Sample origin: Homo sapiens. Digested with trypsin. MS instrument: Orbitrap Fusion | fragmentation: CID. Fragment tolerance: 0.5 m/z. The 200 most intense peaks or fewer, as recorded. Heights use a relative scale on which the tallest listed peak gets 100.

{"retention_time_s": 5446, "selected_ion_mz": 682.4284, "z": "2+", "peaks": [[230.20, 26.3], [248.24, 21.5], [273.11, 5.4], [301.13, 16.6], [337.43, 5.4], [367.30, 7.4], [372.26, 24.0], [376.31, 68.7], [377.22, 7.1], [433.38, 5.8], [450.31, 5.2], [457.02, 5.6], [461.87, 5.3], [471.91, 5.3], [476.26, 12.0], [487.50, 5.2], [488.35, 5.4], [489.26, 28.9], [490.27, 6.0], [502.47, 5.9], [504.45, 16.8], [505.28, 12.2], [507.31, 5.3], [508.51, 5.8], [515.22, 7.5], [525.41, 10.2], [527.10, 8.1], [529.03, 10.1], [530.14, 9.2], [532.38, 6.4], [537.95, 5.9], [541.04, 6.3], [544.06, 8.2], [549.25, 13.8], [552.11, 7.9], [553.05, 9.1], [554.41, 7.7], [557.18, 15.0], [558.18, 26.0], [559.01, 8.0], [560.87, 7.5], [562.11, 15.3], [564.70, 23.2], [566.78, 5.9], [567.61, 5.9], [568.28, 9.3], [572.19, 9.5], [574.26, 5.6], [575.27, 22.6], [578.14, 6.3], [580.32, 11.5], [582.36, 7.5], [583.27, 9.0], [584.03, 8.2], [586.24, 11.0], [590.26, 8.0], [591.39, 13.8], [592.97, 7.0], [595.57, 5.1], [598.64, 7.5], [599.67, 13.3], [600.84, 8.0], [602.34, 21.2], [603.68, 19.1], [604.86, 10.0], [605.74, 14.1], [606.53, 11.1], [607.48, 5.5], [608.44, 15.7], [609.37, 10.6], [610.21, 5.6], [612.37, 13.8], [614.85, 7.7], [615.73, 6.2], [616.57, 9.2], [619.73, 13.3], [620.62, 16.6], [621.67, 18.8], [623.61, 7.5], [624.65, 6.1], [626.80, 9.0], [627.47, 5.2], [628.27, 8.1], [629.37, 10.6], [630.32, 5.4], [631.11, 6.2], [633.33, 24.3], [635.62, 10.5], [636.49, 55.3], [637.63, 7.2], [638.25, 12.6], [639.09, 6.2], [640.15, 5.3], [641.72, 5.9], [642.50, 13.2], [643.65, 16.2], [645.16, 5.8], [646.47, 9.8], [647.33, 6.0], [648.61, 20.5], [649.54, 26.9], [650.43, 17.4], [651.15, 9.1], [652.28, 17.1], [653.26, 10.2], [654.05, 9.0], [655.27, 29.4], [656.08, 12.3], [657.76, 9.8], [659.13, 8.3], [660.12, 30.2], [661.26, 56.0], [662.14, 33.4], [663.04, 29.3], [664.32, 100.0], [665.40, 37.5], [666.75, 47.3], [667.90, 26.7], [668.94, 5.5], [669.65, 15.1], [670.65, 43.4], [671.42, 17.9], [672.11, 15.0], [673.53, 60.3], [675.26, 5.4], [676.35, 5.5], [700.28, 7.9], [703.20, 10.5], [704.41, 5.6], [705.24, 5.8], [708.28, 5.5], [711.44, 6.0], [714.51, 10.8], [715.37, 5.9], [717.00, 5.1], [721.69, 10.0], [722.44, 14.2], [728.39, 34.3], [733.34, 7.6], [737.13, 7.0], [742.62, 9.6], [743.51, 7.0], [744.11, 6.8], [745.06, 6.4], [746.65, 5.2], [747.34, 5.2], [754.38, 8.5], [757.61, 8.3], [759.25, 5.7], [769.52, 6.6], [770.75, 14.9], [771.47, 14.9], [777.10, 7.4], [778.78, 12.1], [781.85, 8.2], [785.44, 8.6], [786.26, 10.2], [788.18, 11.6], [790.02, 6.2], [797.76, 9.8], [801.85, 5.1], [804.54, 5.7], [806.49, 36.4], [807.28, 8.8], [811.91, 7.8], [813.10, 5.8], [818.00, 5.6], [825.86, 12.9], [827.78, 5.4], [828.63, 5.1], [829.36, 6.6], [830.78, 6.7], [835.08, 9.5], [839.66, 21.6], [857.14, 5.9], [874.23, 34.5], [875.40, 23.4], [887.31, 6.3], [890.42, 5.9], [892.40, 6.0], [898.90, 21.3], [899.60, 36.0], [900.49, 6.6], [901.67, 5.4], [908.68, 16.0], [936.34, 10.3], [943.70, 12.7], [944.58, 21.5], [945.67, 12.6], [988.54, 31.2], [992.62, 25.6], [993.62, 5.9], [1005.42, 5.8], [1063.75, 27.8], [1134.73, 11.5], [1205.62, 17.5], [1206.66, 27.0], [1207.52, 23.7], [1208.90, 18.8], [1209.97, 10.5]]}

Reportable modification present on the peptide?
Yes, modified as follows: a TMT 6/10/11-plex tag on the N-terminus, acetylation on K4 and a TMT 6/10/11-plex tag on K7.

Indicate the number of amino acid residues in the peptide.
7 amino acid residues.

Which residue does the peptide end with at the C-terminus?
Lysine (K).

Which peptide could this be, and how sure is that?
(+229.16)-AAWK(+42.01)FIK(+229.16) - firm

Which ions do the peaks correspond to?
376.31: y1 +K(+229.16)
489.26: y2 +I
636.49: y3 +F
806.49: y4 +K(+42.01)
992.62: y5 +W
1063.75: y6 +A
301.13: b1 +(+229.16)-A
372.26: b2 +A
558.18: b3 +W
728.39: b4 +K(+42.01)
988.54: b6 +FI
711.44: b4-NH3
273.11: a1
673.53: p-H2O 2+
377.22: y1 isotope
490.27: y2 isotope
559.01: b3 isotope
637.63: y3 isotope
993.62: y5 isotope

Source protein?
Puromycin-sensitive aminopeptidase (NPEPPS, P55786), residues 826 to 832.

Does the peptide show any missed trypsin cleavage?
Count: 0.

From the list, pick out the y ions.
y1, y2, y3, y4, y5 and y6.

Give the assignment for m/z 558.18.
The peak at m/z 558.18 belongs to b3, i.e. the first 3 residues (AAW), charge 1+.